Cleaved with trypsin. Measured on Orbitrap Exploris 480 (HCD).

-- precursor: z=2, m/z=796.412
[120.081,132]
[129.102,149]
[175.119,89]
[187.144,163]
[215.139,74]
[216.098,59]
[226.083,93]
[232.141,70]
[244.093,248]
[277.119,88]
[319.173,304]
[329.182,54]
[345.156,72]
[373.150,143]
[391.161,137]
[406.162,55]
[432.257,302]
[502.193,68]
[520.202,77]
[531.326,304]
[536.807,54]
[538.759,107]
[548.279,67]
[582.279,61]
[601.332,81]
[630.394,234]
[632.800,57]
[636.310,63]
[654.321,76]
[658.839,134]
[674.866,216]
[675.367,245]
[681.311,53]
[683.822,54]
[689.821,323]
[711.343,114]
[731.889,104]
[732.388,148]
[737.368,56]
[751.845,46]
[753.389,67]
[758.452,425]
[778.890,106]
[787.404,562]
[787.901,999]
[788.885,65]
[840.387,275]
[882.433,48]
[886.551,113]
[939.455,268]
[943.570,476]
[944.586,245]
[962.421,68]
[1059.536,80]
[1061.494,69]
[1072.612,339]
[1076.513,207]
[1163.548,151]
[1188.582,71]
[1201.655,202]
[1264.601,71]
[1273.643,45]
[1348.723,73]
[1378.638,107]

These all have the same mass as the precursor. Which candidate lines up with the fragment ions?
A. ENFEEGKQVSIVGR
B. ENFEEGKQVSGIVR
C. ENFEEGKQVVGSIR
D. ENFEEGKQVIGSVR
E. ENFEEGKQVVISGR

The answer is E, ENFEEGKQVVISGR.

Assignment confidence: 99%
Peak annotations: 787.901 (p-NH3++); 787.404 (p-H2O++); 943.570 (y9); 758.452 (y7); 1072.612 (y10); 319.173 (y3); 531.326 (y5); 432.257 (y4); 244.093 (b2); 675.367 (y12++ isotope); 630.394 (y6); 674.866 (y12++); 1201.655 (y11); 732.388 (y13++ isotope); 373.150 (b3-H2O); 391.161 (b3); 120.081 (immonium F); 886.551 (y8); 731.889 (y13++); 226.083 (b2-H2O); 175.119 (y1); 277.119 (internal FE); 601.332 (y11++); 520.202 (b4); 1348.723 (y12); 232.141 (y2); 1061.494 (b9); 962.421 (b8); 502.193 (b4-H2O); 216.098 (a2); 406.162 (internal FEE); 536.807 (y10++); 1273.643 (b11)